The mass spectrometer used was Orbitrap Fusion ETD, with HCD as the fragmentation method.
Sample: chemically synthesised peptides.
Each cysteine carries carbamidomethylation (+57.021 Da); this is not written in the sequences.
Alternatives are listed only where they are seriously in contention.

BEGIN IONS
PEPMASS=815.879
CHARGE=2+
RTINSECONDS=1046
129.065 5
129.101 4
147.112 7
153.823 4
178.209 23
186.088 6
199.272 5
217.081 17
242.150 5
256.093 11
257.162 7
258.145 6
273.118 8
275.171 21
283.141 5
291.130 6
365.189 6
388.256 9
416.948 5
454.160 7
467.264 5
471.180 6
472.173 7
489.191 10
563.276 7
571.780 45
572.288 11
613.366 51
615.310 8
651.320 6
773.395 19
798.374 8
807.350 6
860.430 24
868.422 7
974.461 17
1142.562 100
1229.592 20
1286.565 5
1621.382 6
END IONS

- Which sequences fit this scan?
  1. DTGQSPANSCPQIQK, secure, 99%

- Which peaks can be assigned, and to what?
  - 147.112: y1
- 275.171: y2
- 388.256: y3
- 613.366: y5
- 773.395: y6
- 860.430: y7
- 974.461: y8
- 1142.562: y10
- 571.780: y10^2
- 1229.592: y11
- 217.081: b2
- 489.191: b5
- 129.101: y1-H2O
- 257.162: y2-H2O
- 258.145: y2-NH3
- 563.276: y10-NH3^2
- 256.093: b3-H2O
- 471.180: b5-H2O
- 472.173: b5-NH3
- 807.350: precursor-NH3^2
- 186.088: int GQ
- 242.150: int QI
- 273.118: int GQS
- 283.141: int PAN
- 467.264: int PQIQ
- 572.288: y10^2 13C

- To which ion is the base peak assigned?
  Peak m/z 1142.562 -> y10: the last 10 residues (PANSCPQIQK), charge 1+.